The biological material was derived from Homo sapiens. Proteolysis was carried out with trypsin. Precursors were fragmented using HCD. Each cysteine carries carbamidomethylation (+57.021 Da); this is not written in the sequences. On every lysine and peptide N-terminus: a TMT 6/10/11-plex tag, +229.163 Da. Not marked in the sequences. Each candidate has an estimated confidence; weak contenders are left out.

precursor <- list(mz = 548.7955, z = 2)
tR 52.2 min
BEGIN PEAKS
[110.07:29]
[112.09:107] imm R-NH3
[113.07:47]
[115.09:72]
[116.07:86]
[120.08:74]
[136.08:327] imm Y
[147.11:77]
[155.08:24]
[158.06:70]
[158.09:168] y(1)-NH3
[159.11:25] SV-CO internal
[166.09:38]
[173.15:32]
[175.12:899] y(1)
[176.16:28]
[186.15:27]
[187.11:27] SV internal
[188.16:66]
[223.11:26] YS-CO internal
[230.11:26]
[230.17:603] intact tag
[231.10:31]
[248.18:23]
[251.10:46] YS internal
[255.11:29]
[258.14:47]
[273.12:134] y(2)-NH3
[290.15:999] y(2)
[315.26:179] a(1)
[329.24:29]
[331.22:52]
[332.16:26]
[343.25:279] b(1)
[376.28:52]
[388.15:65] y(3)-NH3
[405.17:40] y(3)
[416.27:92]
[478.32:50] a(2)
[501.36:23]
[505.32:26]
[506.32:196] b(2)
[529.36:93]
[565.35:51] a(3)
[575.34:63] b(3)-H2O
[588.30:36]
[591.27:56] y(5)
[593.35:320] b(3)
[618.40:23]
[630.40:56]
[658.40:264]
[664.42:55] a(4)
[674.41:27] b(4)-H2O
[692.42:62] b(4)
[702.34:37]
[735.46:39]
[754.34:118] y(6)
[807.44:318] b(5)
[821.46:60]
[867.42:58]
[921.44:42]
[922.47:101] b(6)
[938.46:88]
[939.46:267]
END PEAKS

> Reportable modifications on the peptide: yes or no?
No.

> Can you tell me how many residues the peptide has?
Residues: 7.

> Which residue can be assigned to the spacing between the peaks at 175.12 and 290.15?
The difference is 115.03, which corresponds to aspartate (D), residue mass 115.03.

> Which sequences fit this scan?
LYSVDDR
Certainty: 0.99
Alternatives: none

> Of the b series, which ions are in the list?
b1, b2, b3, b4, b5 and b6.